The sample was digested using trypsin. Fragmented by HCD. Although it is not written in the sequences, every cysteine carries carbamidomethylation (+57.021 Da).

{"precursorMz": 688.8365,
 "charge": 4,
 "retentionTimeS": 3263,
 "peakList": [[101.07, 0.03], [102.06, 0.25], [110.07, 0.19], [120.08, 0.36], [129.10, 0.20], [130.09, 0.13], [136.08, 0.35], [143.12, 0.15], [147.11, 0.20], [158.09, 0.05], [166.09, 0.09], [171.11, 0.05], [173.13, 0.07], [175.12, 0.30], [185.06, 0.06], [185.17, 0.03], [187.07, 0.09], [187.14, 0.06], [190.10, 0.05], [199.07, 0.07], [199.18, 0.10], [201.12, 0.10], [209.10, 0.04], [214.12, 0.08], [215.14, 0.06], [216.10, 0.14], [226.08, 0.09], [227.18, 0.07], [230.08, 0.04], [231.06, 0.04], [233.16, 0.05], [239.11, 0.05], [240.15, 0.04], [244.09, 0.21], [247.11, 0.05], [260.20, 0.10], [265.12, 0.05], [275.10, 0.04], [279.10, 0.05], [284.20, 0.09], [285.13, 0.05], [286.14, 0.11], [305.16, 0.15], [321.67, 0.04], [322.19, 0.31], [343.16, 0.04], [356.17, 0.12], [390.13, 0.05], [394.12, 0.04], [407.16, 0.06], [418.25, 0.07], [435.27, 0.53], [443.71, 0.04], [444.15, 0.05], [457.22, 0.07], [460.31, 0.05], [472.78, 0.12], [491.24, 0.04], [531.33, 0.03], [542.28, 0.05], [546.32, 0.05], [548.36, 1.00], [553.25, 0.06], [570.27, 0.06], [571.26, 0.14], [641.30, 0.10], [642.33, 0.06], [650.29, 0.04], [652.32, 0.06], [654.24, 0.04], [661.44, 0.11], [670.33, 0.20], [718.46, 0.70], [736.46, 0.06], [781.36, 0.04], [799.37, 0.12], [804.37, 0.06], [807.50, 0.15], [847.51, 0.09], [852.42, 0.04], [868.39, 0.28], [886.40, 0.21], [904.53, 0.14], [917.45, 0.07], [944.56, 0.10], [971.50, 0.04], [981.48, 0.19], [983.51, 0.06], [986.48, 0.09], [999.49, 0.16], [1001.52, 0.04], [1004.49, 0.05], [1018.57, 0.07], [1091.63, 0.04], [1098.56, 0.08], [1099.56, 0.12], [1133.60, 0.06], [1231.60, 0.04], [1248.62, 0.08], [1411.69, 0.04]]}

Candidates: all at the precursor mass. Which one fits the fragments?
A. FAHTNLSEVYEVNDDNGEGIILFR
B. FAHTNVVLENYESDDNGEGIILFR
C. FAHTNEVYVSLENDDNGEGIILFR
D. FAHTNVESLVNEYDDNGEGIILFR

Option D: FAHTNVESLVNEYDDNGEGIILFR. The counts of b and y ions that match are 16 for A, 16 for B, 16 for C and 21 for D.

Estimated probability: 99%
Annotation: 175.12 (y1), 322.19 (y2), 435.27 (y3), 548.36 (y4), 661.44 (y5), 718.46 (y6), 847.51 (y7), 904.53 (y8), 1018.57 (y9), 1133.60 (y10), 1248.62 (y11), 1411.69 (y12), 356.17 (b3), 457.22 (b4), 571.26 (b5), 670.33 (b6), 799.37 (b7), 886.40 (b8), 443.71 (b8++), 999.49 (b9), 1098.56 (b10), 158.09 (y1-NH3), 305.16 (y2-NH3), 418.25 (y3-NH3), 531.33 (y4-NH3), 1231.60 (y11-NH3), 553.25 (b5-H2O), 652.32 (b6-H2O), 781.36 (b7-H2O), 868.39 (b8-H2O), 981.48 (b9-H2O), 491.24 (b9-H2O++), 642.33 (a6), 971.50 (a9), 143.12 (internal-GI-CO), 171.11 (internal-GI), 173.13 (internal-SL-CO), 187.07 (internal-GE), 199.18 (internal-II-CO), 201.12 (internal-SL), 209.10 (internal-AH), 214.12 (internal-NV), 216.10 (internal-TN), 226.08 (internal-NE-H2O), 227.18 (internal-II), 230.08 (internal-DN), 231.06 (internal-DD), 239.11 (internal-HT), 244.09 (internal-NE), 279.10 (internal-YD), 284.20 (internal-GII), 343.16 (internal-NVE), 394.12 (internal-YDD), 407.16 (internal-NEY), 102.06 (Imm-E), 110.07 (Imm-H), 120.08 (Imm-F), 136.08 (Imm-Y)